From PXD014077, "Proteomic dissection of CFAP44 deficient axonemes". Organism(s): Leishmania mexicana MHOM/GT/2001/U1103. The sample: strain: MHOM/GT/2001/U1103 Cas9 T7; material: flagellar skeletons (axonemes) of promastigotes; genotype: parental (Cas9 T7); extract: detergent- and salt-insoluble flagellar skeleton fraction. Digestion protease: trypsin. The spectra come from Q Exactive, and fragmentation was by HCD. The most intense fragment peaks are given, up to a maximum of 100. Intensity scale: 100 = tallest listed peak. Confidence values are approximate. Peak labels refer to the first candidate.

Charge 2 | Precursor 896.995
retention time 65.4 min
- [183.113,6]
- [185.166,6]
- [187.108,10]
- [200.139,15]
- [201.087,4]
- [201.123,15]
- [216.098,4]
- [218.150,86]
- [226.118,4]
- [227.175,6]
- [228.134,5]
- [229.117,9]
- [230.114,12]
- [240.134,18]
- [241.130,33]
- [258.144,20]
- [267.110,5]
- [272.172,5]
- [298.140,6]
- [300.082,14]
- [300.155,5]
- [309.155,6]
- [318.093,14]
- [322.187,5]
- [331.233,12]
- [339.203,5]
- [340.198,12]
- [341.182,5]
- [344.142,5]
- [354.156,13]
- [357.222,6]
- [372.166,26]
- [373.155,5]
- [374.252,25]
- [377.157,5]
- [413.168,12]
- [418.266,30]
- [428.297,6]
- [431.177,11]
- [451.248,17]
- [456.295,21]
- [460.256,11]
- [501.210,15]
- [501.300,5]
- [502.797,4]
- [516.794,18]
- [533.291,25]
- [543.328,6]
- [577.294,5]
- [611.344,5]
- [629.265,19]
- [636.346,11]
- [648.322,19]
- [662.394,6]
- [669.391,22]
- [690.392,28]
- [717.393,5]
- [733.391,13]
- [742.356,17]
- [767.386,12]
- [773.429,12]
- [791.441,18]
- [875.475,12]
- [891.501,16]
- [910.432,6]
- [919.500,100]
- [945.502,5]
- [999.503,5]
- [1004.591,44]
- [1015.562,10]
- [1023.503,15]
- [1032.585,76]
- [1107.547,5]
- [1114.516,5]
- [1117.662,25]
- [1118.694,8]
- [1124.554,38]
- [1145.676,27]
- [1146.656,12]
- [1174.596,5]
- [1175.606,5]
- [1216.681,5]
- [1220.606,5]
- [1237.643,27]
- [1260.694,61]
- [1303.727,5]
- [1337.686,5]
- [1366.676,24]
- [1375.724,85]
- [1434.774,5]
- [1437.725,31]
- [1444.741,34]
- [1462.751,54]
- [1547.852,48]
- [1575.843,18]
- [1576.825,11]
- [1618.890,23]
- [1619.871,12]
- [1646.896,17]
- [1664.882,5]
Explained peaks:
ion	m/z
y2	218.150
y3	331.233
y4	418.266
y5	533.291
y6	648.322
y12	1337.686
b3	357.222
b4	456.295
b5	543.328
b6	690.392
b7	791.441
b8	919.500
b8^2	460.256
b9	1032.585
b9^2	516.794
b10	1145.676
b11	1260.694
b12	1375.724
b13	1462.751
b14	1575.843
b15	1646.896
y2-H2O	200.139
y2-NH3	201.123
b2-NH3	241.130
b3-NH3	340.198
b7-H2O	773.429
b8-H2O^2	451.248
b9-NH3	1015.562
b13-H2O	1444.741
a4	428.297
a6	662.394
a8	891.501
a9	1004.591
a14	1547.852
a15	1618.890
int. VS	187.108
int. LI	227.175
int. ID	229.117
int. TQ	230.114
int. DN[Deamidated]S-H2O	300.082
int. DN[Deamidated]S	318.093
int. IDN[Deamidated]	344.142
int. IDN[Deamidated]S	431.177
Sequence: TRVVSFTQLIDN[Deamidated]SIAK (99%)
Modified residues: deamidation on N12
Formula: C79H133N21O26
Intensity explained: 64%
Bond coverage: 13 of 15